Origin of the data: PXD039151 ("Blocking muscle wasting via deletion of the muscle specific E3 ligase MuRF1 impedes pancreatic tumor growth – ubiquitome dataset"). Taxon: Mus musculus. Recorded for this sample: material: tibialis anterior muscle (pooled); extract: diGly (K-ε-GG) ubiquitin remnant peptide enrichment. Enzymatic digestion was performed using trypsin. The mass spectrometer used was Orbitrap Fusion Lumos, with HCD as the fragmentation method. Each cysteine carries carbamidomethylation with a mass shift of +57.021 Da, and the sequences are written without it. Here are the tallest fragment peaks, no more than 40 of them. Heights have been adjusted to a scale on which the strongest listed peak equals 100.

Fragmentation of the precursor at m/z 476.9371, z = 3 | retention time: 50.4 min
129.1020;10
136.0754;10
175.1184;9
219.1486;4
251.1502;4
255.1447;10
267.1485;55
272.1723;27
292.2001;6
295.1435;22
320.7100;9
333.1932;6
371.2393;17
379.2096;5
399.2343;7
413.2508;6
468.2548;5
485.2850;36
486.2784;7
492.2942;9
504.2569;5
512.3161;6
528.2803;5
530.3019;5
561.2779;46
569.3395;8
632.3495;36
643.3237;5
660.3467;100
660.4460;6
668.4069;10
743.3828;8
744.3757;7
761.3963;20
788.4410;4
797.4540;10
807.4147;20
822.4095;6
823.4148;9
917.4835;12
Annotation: [(175.1184, "y(1) +R"), (272.1723, "y(2) +P"), (371.2393, "y(3) +V"), (485.2850, "y(4) +N"), (632.3495, "y(5) +F"), (761.3963, "y(6) +E"), (917.4835, "y(8) +GV"), (512.3161, "b(4)"), (569.3395, "b(5) +G"), (668.4069, "b(6) +V"), (797.4540, "b(7) +E"), (399.2343, "b(7)++"), (255.1447, "y(2)-NH3"), (468.2548, "y(4)-NH3"), (743.3828, "y(6)-H2O"), (744.3757, "y(6)-NH3"), (129.1020, "a(2)"), (413.2508, "GLK[GG] internal"), (528.2803, "K[GG]GVE internal")]
Peptide: VGLK[GG]GVEFNVPR, almost certain
PTMs: a diglycine remnant of ubiquitin on K4
Elemental formula: C64H105N19O18
Precursor error: +0.7 ppm
Matched intensity: 42%
Source protein: Titin (Ttn, A2ASS6)
Position in protein: 17445-17456
Taxon: Mus musculus
Observed mass: 1427.789 Da
Residues the ladder does not order: V1-K4